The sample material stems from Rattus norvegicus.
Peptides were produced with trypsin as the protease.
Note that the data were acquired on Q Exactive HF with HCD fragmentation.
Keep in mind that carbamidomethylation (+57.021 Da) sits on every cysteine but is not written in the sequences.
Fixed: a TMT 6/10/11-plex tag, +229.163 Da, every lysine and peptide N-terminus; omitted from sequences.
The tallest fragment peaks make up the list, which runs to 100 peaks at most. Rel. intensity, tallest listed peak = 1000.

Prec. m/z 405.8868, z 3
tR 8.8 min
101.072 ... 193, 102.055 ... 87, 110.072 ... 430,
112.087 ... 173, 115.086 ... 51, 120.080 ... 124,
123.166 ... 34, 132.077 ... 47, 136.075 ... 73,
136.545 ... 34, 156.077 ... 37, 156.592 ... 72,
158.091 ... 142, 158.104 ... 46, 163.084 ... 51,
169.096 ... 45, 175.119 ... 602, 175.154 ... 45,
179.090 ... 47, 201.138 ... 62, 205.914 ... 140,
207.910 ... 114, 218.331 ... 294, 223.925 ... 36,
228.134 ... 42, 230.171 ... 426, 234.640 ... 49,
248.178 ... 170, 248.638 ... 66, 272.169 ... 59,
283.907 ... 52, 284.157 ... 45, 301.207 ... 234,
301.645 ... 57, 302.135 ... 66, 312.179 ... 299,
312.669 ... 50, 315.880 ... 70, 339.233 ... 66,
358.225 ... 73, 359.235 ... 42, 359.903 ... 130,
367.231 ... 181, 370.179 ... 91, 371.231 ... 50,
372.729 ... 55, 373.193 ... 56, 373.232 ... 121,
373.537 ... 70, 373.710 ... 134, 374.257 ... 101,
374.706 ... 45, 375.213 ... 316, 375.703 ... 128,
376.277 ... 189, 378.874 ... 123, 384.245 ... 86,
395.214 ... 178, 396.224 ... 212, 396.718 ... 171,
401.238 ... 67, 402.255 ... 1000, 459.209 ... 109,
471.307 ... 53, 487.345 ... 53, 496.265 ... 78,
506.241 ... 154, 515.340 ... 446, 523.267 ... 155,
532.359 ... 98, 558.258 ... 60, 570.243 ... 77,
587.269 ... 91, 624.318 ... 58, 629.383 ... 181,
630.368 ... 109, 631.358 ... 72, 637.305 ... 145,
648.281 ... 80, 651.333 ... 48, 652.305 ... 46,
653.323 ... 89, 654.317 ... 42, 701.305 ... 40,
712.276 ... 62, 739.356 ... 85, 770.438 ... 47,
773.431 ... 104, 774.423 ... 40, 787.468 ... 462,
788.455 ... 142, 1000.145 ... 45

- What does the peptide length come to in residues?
  The peptide is 8 residues long.

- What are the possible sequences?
  ATLNQM[+15.9949]HR
P(correct): 99%

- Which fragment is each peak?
  101.07 = Imm-Q; 110.07 = Imm-H; 112.09 = Imm-R-NH3; 156.59 = y2 2+; 158.09 = y1-NH3; 175.12 = y1; 230.17 = tag ion; 301.21 = b1; 312.18 = y2; 374.26 = a2; 384.25 = b2-H2O; 395.21 = y3-CH4SO; 402.26 = b2; 459.21 = y3; 487.35 = a3; 515.34 = b3; 570.24 = y4-NH3; 587.27 = y4; 629.38 = b4; 701.31 = y5

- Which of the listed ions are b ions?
  b1, b2, b3 and b4.

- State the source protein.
  Small ribosomal subunit protein uS12m (Mrps12, A0ABK0M531), residues 51 to 58.

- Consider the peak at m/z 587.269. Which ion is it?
  The peak at m/z 587.269 is assigned to y4, which represents the last 4 residues (QMHR), charge 1+.